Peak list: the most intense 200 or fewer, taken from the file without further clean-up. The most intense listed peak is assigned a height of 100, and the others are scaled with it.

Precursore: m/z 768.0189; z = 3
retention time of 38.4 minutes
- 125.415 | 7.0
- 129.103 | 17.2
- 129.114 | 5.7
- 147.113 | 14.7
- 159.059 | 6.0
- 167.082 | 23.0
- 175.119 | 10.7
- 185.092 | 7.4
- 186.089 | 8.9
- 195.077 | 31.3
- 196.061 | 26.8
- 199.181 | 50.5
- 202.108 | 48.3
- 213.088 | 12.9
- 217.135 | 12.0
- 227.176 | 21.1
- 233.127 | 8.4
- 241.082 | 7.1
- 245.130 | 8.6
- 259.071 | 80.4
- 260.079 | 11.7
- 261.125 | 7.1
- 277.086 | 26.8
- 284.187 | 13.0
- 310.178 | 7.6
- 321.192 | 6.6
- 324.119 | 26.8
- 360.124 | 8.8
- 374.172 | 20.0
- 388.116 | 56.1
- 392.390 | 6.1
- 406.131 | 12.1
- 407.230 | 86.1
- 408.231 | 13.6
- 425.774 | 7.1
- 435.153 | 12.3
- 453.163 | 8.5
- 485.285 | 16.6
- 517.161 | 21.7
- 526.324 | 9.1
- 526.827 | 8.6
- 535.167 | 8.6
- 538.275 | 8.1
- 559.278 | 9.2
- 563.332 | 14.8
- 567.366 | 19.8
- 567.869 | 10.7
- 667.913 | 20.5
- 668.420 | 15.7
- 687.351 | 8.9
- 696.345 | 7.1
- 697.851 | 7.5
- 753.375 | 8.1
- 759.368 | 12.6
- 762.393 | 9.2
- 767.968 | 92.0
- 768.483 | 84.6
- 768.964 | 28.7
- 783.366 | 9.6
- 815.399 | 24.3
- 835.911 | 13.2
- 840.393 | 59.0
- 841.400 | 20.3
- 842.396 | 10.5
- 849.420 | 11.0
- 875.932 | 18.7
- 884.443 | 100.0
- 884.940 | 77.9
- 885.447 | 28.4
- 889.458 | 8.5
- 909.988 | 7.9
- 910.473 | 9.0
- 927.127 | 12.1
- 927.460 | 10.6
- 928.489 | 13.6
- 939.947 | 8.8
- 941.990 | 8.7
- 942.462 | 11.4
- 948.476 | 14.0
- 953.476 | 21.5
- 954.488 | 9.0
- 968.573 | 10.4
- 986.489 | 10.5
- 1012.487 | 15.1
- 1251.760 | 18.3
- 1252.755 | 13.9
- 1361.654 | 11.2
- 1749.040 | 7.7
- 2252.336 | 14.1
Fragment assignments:
147.113	y1 +K
310.178	y2 +Y
407.230	y3 +P
538.275	y4 +M
696.345	y6 +SA
783.366	y7 +S
840.393	y8 +G
953.476	y9 +I
697.851	y12²⁺ +K[+57.0215]QQ
762.393	y13²⁺ +E
835.911	y14²⁺ +F
884.443	y15²⁺ +P
277.086	b2 +EM[+15.9949]
406.131	b3 +E
535.167	b4 +E
129.103	y1-H2O
261.125	y4-NH3²⁺
753.375	y13-H2O²⁺
875.932	y15-NH3²⁺
939.947	y16-H2O²⁺
213.088	b2-CH4SO
259.071	b2-H2O
388.116	b3-H2O
517.161	b4-H2O
217.135	PF-CO internal
245.130	PF internal
374.172	EPF internal
687.351	PFEK[+57.0215]Q internal
408.231	y3 iso1
841.400	y8 iso1
842.396	y8 iso2
884.940	y15²⁺ iso1
885.447	y15²⁺ iso2
954.488	y9 iso1
Peptide matches:
1. EM[+15.9949]EEPFEK[+57.0215]QQIGSSAMPYK, 60%
2. EM[+15.9949]EEPFE[+57.0215]KQQIGSSAMPYK, 10%
The doubt is over which residue is modified.

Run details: The sample was obtained from Homo sapiens. Enzyme: trypsin. The mass spectrometer used was Q Exactive, with HCD as the fragmentation method.